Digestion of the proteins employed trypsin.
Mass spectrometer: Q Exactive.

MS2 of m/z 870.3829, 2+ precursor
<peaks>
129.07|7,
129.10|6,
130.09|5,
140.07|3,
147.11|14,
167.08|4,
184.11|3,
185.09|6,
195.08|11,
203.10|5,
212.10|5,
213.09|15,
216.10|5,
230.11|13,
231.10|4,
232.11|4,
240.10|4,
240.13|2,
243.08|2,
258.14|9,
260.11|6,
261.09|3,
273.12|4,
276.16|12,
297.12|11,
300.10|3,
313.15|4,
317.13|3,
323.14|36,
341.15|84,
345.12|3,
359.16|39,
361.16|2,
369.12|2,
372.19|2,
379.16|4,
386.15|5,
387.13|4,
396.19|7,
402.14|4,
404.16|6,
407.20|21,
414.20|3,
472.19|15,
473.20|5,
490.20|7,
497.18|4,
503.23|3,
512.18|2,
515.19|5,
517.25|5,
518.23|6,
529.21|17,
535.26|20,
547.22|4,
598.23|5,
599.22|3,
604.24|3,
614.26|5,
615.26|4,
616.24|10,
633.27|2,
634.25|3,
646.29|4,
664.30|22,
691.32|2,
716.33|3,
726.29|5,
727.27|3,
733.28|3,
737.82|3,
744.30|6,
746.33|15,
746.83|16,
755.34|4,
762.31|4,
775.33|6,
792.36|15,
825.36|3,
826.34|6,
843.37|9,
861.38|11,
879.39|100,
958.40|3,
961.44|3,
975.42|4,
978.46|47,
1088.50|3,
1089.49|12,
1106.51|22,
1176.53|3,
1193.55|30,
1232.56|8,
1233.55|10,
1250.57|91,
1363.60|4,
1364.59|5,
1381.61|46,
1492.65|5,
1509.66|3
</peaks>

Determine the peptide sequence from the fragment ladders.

Charge 2+ and m/z 870.3829 put the neutral mass of the precursor at 1738.751 Da.

y series, C-terminal residue first, counted from water plus a proton (19.018):
y1 147.11: +128.09 = K
y2 276.16: +129.05 = E
y3 407.20: +131.04 = M
y4 535.26: +128.06 = Q
y5 664.30: +129.04 = E
y6 792.36: +128.06 = Q
y7 879.39: +87.03 = S
y8 978.46: +99.07 = V
y9 1106.51: +128.05 = Q
y10 1193.55: +87.04 = S
y11 1250.57: +57.02 = G
y12 1381.61: +131.04 = M
y13 1509.66: +128.05 = Q
MH+ exceeds the last y ion by 230.10, corresponding to possibly E + T, or M + V (order not shown)

b series, read from the N-terminus, beginning at a proton (1.007):
b2 231.10: +230.09 = possibly E + T, or M + V (order not shown)
b3 359.16: +128.06 = Q
b4 490.20: +131.04 = M
b5 547.22: +57.02 = G
b6 634.25: +87.03 = S
b7 762.31: +128.06 = Q
b8 861.38: +99.07 = V

So far the sequence reads [gap 230.09]QMGSQVSQEQMEK, with masses in place of the unread parts.

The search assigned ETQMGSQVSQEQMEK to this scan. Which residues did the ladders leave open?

230.09: ET, 230.090 by calculation
Total: 1738.750 Da calculated, 1738.751 Da from the precursor.

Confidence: very strong
Marked peaks:
| m/z | ion |
|---|---|
| 147.11 | y1 |
| 276.16 | y2 |
| 407.20 | y3 |
| 535.26 | y4 |
| 664.30 | y5 |
| 792.36 | y6 |
| 879.39 | y7 |
| 978.46 | y8 |
| 1106.51 | y9 |
| 1193.55 | y10 |
| 1250.57 | y11 |
| 1381.61 | y12 |
| 1509.66 | y13 |
| 755.34 | y13^2 |
| 231.10 | b2 |
| 359.16 | b3 |
| 490.20 | b4 |
| 547.22 | b5 |
| 634.25 | b6 |
| 762.31 | b7 |
| 861.38 | b8 |
| 129.10 | y1-H2O |
| 130.09 | y1-NH3 |
| 258.14 | y2-H2O |
| 517.25 | y4-H2O |
| 518.23 | y4-NH3 |
| 646.29 | y5-H2O |
| 775.33 | y6-NH3 |
| 961.44 | y8-NH3 |
| 1088.50 | y9-H2O |
| 1089.49 | y9-NH3 |
| 1176.53 | y10-NH3 |
| 1232.56 | y11-H2O |
| 1233.55 | y11-NH3 |
| 1363.60 | y12-H2O |
| 1364.59 | y12-NH3 |
| 1492.65 | y13-NH3 |
| 746.33 | y13-H2O^2 |
| 746.83 | y13-NH3^2 |
| 213.09 | b2-H2O |
| 341.15 | b3-H2O |
| 472.19 | b4-H2O |
| 529.21 | b5-H2O |
| 616.24 | b6-H2O |
| 744.30 | b7-H2O |
| 843.37 | b8-H2O |
| 203.10 | a2 |
| 212.10 | internal TQ-H2O |
| 216.10 | internal SQ |
| 230.11 | internal TQ |
| 232.11 | internal QM-CO |
| 243.08 | internal ME-H2O |
| 260.11 | internal QM |
| 261.09 | internal ME |
| 273.12 | internal GSQ |
| 317.13 | internal QMG |
| 361.16 | internal TQM |
| 372.19 | internal GSQV |
| 404.16 | internal QMGS |
| 473.20 | internal SQEQ |